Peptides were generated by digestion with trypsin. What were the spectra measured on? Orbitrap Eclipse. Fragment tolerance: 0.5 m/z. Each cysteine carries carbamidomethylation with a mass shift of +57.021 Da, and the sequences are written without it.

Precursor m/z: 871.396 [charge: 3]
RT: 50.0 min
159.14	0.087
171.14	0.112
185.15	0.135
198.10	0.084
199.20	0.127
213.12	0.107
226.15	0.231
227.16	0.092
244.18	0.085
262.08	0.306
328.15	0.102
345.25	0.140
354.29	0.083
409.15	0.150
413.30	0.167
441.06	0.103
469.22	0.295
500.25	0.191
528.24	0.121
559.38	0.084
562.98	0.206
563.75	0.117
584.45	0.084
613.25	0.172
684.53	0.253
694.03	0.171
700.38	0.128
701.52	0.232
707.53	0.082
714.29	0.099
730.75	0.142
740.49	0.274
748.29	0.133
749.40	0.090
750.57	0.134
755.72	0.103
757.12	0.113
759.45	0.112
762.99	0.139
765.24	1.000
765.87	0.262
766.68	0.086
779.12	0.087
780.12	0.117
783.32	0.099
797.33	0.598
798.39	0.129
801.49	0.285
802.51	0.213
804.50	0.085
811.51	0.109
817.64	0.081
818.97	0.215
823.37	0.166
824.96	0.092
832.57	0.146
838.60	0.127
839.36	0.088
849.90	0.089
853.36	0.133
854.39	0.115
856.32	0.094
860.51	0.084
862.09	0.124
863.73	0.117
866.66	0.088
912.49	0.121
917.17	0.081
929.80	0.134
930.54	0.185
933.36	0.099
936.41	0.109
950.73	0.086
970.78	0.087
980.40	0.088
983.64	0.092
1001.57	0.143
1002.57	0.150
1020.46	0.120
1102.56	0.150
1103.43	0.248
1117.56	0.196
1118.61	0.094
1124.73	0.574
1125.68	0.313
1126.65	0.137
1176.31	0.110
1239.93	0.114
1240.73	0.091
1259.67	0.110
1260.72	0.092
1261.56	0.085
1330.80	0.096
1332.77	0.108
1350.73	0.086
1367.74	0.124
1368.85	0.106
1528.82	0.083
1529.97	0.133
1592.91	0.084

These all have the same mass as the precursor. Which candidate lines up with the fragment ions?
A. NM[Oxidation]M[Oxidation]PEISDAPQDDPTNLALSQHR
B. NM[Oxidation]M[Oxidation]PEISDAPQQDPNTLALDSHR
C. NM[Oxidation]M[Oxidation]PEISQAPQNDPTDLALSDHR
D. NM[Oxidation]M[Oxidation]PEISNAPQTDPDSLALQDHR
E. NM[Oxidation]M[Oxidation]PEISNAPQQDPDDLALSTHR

The answer is E, NM[Oxidation]M[Oxidation]PEISNAPQQDPDDLALSTHR. Matched b and y ions stand at 9 for A, 10 for B, 12 for C, 14 for D and 20 for E.

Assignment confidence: 0.99
Peak labels: 797.33 is y7 or y14²⁺ | 1124.73 is y10 | 1125.68 is y10+i | 262.08 is b2 | 684.53 is y6 or y12²⁺ | 562.98 is y10²⁺ | 1117.56 is b10 | 500.25 is y4 | 613.25 is y5 | 413.30 is y3 | 409.15 is b3 | 1102.56 is y20²⁺ | 832.57 is y15²⁺ | 748.29 is b6 or y13²⁺ | 1367.74 is y12 | 912.49 is y8 | 1020.46 is b9 | 1176.31 is y21²⁺ | 1368.85 is y12+i | 933.36 is y17²⁺ | 1118.61 is b10+i | 244.18 is b2-H2O | 1592.91 is y14